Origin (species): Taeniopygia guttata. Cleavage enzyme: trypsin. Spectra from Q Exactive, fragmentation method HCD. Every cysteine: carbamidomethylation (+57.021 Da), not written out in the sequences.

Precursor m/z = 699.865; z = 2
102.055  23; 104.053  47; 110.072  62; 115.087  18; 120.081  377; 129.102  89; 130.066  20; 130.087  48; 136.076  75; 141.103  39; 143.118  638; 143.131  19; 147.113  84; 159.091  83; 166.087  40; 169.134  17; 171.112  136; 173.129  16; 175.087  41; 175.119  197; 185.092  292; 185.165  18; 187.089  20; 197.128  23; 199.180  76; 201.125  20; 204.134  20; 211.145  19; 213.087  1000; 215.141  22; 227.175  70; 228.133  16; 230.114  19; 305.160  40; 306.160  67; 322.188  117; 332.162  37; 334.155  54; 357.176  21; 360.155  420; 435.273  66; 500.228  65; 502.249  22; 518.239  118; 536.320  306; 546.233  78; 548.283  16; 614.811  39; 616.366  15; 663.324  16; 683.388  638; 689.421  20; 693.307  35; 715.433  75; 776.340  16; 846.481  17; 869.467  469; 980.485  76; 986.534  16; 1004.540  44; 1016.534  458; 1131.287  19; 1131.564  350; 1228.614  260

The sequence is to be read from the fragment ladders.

Precursor m/z 699.865, charge 2+, neutral mass 1397.715 Da.

y series (read from the C-terminus; start 19.018, water plus a proton):
y1 175.119: +156.101 = R
y2 322.188: +147.069 = F
y3 435.273: +113.085 = L/I
y4 536.320: +101.047 = T
y5 683.388: +147.068 = F
y6 869.467: +186.079 = W
y7 1016.534: +147.067 = F
y8 1131.564: +115.030 = D
y9 1228.614: +97.050 = P
MH+ - last y ion: 170.11 = possibly A + V, or G + L/I (order not shown)

Partial sequence: [gap 170.11]PDFWFTLFR. Mass does not tell L from I, so L stands for either.

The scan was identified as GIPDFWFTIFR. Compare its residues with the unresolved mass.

GI weighs 170.106, for the gap of 170.11.
Peptide mass: 1397.713 Da (calculated).

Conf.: 0.99
Assignments: imm F (120.081), a2+ (143.118), imm W (159.091), b2+ (171.112), y1+ (175.119), internal PD-CO (185.092), internal TI-H2O (197.128), internal IP (211.145), internal PD (213.087), internal TI (215.141), y2-NH3+ (305.160), internal FW-CO (306.160), y2+ (322.188), internal FW (334.155), internal PDF (360.155), y3+ (435.273), y4+ (536.320), internal PDFW (546.233), y9++ (614.811), y5+ (683.388), internal PDFWF (693.307), y6+ (869.467), y7+ (1016.534), y8+ (1131.564), y9+ (1228.614)
Another precursor seems to contribute: APLHEIFDGIGTMVQEVLK/3 at m/z 699.71, with y1+ (147.113), b5+ (548.283), y5+ (616.366), y6+ (715.433), y7+ (846.481), b9+ (980.485), y9+ (1004.540)